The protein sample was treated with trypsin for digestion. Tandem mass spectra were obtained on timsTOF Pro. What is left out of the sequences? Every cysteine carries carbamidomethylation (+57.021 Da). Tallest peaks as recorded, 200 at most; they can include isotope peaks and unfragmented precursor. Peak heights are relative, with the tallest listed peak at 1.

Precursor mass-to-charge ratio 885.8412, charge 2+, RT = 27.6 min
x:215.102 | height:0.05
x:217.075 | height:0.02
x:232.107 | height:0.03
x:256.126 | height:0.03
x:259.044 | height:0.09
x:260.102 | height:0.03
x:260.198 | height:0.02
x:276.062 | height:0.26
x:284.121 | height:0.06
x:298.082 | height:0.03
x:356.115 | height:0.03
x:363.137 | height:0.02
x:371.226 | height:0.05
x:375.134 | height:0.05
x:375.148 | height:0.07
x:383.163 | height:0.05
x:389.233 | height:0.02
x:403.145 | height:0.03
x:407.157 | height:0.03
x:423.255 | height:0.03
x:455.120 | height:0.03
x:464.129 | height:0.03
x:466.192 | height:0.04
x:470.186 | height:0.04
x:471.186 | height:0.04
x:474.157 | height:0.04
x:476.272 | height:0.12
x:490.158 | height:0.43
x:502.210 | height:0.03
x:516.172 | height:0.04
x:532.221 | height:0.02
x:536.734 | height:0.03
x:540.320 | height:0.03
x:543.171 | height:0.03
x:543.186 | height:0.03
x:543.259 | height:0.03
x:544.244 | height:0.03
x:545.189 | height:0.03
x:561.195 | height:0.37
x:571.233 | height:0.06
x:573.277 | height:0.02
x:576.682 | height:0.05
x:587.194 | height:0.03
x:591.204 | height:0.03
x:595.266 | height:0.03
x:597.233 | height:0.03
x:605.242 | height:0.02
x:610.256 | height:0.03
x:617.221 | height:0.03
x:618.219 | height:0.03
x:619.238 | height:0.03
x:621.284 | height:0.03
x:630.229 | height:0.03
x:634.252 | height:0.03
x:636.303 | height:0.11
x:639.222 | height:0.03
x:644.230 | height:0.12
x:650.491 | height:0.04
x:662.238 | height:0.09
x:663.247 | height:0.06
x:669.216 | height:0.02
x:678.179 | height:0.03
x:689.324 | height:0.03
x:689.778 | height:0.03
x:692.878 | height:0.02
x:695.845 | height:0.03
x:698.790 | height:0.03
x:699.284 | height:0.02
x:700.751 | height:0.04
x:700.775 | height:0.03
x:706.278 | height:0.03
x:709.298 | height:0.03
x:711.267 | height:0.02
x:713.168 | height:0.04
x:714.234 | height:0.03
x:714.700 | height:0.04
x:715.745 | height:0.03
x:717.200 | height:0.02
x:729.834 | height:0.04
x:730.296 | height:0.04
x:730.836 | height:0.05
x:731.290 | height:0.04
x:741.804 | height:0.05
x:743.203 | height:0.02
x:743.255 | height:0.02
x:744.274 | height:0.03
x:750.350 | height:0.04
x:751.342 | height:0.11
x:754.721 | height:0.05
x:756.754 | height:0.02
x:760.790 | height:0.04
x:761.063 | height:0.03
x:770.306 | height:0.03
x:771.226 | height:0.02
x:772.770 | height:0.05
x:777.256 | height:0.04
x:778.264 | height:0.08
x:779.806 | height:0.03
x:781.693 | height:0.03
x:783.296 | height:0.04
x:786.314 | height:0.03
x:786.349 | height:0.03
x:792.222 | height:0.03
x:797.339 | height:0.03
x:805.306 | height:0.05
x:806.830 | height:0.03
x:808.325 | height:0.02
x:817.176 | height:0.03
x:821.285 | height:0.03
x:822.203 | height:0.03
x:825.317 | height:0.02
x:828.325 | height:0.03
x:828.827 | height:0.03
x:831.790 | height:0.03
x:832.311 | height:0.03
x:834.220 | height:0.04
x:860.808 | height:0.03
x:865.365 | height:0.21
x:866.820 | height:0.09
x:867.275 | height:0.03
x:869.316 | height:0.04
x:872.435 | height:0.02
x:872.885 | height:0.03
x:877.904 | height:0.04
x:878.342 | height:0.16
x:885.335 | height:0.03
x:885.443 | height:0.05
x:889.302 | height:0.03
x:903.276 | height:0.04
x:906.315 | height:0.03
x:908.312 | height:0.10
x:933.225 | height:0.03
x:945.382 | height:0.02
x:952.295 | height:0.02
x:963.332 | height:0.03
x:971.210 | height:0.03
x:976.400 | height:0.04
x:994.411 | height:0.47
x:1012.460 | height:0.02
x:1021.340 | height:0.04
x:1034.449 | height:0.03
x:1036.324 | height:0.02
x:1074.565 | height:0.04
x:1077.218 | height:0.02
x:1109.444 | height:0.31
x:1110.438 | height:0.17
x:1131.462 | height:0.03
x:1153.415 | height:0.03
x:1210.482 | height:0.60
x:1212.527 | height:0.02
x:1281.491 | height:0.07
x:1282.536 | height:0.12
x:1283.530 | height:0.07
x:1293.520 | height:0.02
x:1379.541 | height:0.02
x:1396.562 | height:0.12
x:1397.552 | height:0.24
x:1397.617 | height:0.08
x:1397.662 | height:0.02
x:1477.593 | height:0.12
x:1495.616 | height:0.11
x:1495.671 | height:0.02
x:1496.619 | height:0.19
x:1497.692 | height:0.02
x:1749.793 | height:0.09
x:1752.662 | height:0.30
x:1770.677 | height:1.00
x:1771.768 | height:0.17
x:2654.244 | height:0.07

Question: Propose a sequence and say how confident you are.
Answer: DCVDATDEDNCSEIK, probability 99%

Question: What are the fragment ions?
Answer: 215.102 -> int VD, 260.198 -> y2, 276.062 -> b2, 371.226 -> y3-H2O, 375.134 -> b3, 389.233 -> y3, 403.145 -> int DATD, 476.272 -> y4, 490.158 -> b4, 543.186 -> b5-H2O, 561.195 -> b5, 597.233 -> y10-NH3++, 634.252 -> a6, 636.303 -> y5, 644.230 -> b6-H2O, 662.238 -> b6, 663.247 -> b6 iso1, 689.778 -> y12-H2O++, 698.790 -> y12++, 750.350 -> y6, 777.256 -> b7, 828.325 -> y14++, 828.827 -> y14++ iso1, 865.365 -> y7, 906.315 -> b8, 976.400 -> y8-H2O, 994.411 -> y8, 1021.340 -> b9, 1109.444 -> y9, 1110.438 -> y9 iso1, 1210.482 -> y10, 1379.541 -> y12-NH3, 1396.562 -> y12, 1477.593 -> y13-H2O, 1495.616 -> y13, 1496.619 -> y13 iso1, 1770.677 -> precursor

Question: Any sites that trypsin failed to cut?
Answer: There are none.

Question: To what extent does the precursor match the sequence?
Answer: Since the calculated m/z is 885.8433, the error works out to -2.3 ppm.

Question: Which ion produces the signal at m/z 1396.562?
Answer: The m/z 1396.562 peak is y12, meaning the last 12 residues (DATDEDNCSEIK), charge 1+.

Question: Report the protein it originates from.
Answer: Low-density lipoprotein receptor-related protein 2 isoform X1 (si:dkey-88l16.3, A0A9R0A8Y0, Cyprinus carpio), residues 1240 to 1254.